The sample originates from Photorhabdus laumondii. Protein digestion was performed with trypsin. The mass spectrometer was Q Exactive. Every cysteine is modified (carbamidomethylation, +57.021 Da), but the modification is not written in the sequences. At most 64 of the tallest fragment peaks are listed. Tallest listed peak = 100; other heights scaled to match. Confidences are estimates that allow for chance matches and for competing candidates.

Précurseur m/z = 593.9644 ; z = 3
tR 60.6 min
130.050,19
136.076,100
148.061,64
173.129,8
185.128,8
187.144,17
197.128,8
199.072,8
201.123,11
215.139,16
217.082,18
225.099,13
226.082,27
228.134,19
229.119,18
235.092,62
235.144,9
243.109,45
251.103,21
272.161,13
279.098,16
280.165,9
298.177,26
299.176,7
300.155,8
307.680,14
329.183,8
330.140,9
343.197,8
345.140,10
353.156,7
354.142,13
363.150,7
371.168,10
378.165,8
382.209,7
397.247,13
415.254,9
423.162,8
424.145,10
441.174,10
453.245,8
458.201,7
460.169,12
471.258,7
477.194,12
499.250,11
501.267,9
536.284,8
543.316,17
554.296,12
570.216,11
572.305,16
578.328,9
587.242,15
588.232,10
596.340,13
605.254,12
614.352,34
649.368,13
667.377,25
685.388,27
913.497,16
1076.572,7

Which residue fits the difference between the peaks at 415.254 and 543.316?
They sit 128.062 apart, and that matches glutamine (Q) (residue mass 128.059).

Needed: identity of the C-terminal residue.
E = glutamate.

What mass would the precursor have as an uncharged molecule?
1778.871 Da; that is (m/z − 1.00728) times 3.

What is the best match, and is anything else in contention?
ITTVQAAIDYVQNQSE, probability 0.99

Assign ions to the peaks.
immonium Y 136.076 | y1 148.061 | y2 235.092 | internal-QN 243.109 | b6 614.352 | b7 685.388 | b3-H2O 298.177 | b7-H2O 667.377 | internal-DY-CO 251.103 | internal-VQ 228.134 | y1-H2O 130.050 | internal-ID 229.119 | y2-H2O 217.082 | b5 543.316 | a2 187.144 | internal-DY 279.098 | b2 215.139 | b9 913.497 | y5-H2O 587.242 | b6-H2O 596.340 | b4-H2O 397.247 | y5 605.254 | y4 477.194 | y4-NH3 460.169 | internal-TV 201.123 | y5-NH3 588.232 | internal-QNQ 371.168 | y3-H2O 345.140 | b4 415.254 | internal-NQS 330.140 | internal-DYV 378.165 | b2-H2O 197.128 | internal-TV-CO 173.129 | internal-TVQ 329.183 | internal-AID 300.155 | internal-AI 185.128 | y3 363.150 | internal-VQA 299.176 | internal-QNQS 458.201 | b10 1076.572

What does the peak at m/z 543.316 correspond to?
mz=543.316; ion=b5; description=the first 5 residues (ITTVQ), charge 1+

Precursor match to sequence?
The calculated m/z equals 593.9635; accordingly, the error equals +1.5 ppm.